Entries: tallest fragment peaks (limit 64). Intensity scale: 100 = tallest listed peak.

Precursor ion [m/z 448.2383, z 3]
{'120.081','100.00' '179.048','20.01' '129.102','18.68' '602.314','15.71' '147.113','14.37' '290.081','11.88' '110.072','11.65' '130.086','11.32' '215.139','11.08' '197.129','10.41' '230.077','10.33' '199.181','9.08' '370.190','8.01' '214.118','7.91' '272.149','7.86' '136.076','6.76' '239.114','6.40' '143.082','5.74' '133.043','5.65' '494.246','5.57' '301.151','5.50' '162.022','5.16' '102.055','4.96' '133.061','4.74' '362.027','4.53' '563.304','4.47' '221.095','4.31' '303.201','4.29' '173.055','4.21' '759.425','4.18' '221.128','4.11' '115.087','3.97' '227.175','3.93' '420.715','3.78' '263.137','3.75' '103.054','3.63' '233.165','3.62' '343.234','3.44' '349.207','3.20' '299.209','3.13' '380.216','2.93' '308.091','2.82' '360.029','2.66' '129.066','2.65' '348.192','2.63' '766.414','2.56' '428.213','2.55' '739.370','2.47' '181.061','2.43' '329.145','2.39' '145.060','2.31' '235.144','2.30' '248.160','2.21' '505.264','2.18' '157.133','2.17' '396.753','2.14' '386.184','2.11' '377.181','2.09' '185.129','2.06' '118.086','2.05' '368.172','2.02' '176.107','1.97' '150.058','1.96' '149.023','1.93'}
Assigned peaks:
102.055 → a(1)
110.072 → immonium H
120.081 → immonium F
129.102 → y(1)-18
130.086 → y(1)-17
145.060 → int(DG-28)
147.113 → y(1)
173.055 → int(DG)
199.181 → int(LI-28)
215.139 → a(2)
227.175 → int(LI)
239.114 → int(TH)
303.201 → y(3)
368.172 → int(FTH-18)
370.190 → y(7)^2+
386.184 → int(FTH)
420.715 → y(8)^2+
494.246 → y(9)^2+
505.264 → y(5)
602.314 → y(6)
739.370 → y(7)
What it could be:
#1 ELIFTHPSDGVK | firm, 99%
Precursor mass error: +0.2 ppm
Matched intensity: 56%
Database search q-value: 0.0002
Neutral mass: 1341.693 Da
Cleavage: one end was not made by the enzyme
Order taken from the database: E1-I3, S8-D9, G10-V11

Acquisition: Protease: trypsin. Instrument and fragmentation method: Q Exactive HF, HCD.